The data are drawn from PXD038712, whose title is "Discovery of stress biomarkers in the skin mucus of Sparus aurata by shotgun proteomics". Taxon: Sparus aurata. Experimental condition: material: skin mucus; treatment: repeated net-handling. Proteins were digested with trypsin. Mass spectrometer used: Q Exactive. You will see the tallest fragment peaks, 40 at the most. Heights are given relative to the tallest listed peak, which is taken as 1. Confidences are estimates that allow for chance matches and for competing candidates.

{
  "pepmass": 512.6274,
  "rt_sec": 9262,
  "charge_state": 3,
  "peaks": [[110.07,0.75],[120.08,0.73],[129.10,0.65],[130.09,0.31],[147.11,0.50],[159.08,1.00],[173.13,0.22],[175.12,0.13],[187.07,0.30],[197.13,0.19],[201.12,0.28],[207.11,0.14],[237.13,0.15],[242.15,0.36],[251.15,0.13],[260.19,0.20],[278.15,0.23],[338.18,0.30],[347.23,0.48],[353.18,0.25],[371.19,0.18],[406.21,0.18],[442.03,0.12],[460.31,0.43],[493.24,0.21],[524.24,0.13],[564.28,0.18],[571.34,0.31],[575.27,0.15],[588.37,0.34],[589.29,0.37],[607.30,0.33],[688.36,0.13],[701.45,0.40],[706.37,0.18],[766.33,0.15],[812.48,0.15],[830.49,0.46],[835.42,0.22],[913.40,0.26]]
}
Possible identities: {"KFTETVELQISLK": "99%"}
Mods: none
Chemical formula: C70H118N16O22
Precursor error: -0.2 ppm
Intensity explained: 61%
Cleavages seen: 8 of 12
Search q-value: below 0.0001
Source protein: Ribosomal protein (RPL10A, A0A671YH18)
Residues: 26-38
Measured neutral mass: 1534.860 Da
Residues whose order the peaks leave open: K1-T5
Explained peaks: 120.08 imm. F; 129.10 y1-H2O+; 130.09 y1-NH3+; 147.11 y1+; 173.13 int. TV-CO; 201.12 int. TV; 242.15 int. LQ; 260.19 y2+; 347.23 y3+; 353.18 int. ELQ-H2O; 371.19 int. ELQ; 460.31 y4+; 571.34 y5-NH3+; 588.37 y5+; 589.29 b5-H2O+; 607.30 b5+; 688.36 b6-H2O+; 701.45 y6+; 706.37 b6+; 812.48 y7-H2O+; 830.49 y7+; 835.42 b7+
Probably mixed in: DASLHVFSDASGAMK [z=3] - 187.07 b2+; 278.15 y2+; 406.21 y4+; 493.24 y5+; 524.24 b5+; 564.28 y6+; 766.33 y8+; 913.40 y9+